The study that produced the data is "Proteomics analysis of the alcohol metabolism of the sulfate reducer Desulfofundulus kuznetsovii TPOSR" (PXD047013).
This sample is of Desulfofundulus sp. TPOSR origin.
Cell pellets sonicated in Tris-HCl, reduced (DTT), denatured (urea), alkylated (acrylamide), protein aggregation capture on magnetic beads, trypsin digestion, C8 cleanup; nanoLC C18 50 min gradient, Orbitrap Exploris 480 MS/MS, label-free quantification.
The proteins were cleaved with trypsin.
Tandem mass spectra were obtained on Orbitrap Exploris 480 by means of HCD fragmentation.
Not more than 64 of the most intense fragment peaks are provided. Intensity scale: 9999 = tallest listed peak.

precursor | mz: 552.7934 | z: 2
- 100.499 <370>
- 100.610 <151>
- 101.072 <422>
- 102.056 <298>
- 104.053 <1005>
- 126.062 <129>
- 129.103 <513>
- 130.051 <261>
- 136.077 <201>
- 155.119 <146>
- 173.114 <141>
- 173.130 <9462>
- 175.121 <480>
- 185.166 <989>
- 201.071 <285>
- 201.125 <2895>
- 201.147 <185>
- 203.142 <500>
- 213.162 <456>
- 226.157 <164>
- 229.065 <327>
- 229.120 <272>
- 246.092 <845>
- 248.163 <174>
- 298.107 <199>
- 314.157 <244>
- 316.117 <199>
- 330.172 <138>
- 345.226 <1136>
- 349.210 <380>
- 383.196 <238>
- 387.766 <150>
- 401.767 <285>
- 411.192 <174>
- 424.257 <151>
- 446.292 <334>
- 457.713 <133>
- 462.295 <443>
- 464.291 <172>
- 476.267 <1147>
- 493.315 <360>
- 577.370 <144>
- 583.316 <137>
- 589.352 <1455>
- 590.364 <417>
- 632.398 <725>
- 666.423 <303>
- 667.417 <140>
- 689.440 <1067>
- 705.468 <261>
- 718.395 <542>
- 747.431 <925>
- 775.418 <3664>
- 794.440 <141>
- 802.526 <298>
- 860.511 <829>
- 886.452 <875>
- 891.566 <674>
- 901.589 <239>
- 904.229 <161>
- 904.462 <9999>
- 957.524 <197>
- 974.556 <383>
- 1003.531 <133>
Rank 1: TVEGEIMGLR - near certain
Chemical formula: C46H81N13O16S
Explained intensity: 67%
Cleavages seen: 8 of 9
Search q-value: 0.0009
Protein: Anthranilate synthase, component II (SAMN02745219_02009, A0A1M6HGC2)
Location: 166-175
Termini: one end was not made by the enzyme
Order not fixed by the main ion series: G8-L9
Peak assignments:
102.056	imm(E)
104.053	imm(M)
173.130	a2
175.121	y1
201.125	b2
229.120	internal VE
298.107	internal EGE-H2O
316.117	internal EGE
345.226	y3
476.267	y4
589.352	y5
718.395	y6
775.418	y7
886.452	y8-H2O
904.462	y8
1003.531	y9